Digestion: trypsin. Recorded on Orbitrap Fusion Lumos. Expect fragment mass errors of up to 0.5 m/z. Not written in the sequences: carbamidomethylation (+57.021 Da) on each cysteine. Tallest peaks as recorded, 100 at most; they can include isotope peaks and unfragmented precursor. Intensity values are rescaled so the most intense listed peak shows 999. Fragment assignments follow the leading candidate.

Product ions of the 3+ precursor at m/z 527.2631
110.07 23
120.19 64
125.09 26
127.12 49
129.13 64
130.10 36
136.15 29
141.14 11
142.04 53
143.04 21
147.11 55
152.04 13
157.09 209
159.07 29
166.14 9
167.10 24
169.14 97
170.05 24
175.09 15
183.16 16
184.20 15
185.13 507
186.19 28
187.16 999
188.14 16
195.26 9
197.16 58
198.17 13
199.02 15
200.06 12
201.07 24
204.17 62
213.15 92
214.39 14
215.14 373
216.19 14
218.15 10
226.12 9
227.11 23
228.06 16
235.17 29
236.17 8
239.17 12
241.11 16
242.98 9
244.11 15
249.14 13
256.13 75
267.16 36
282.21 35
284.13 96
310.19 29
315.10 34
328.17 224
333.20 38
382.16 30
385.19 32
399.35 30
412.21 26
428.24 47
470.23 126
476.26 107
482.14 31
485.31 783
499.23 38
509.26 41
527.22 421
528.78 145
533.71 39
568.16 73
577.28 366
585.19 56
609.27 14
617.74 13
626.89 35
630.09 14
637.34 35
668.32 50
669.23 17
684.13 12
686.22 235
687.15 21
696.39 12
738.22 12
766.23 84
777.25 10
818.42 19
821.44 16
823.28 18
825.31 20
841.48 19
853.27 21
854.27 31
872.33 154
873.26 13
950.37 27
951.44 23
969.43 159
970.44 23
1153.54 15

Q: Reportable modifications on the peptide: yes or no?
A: No, there is none to report.

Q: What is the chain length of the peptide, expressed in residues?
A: It has 14 residues.

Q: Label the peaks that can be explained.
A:
110.07 → imm. H
129.13 → y1-18
147.11 → y1
159.07 → imm. W
167.10 → y3^2+
187.16 → a2
197.16 → b2-18
204.17 → y2
215.14 → b2
310.19 → b3-18
328.17 → b3
333.20 → y3
470.23 → y4
476.26 → y8-18^2+
485.31 → y8^2+
577.28 → y10^2+
585.19 → y5
626.89 → y11^2+
668.32 → y6-18
669.23 → y6-18 13C
686.22 → y6
687.15 → y6 13C
872.33 → y7
873.26 → y7 13C
969.43 → y8
970.44 → y8 13C
1153.54 → y10

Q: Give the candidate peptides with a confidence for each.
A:
  DVIVPSPWTDHEGK - near certain, 99%

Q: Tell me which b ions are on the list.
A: b2 and b3.

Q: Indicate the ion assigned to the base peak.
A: m/z 187.16: a2, the first 2 residues (DV), charge 1+, minus CO.

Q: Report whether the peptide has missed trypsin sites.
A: Missed cleavages: none.

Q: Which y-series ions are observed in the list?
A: y1, y2, y3, y4, y5, y6, y7, y8, y10 and y11.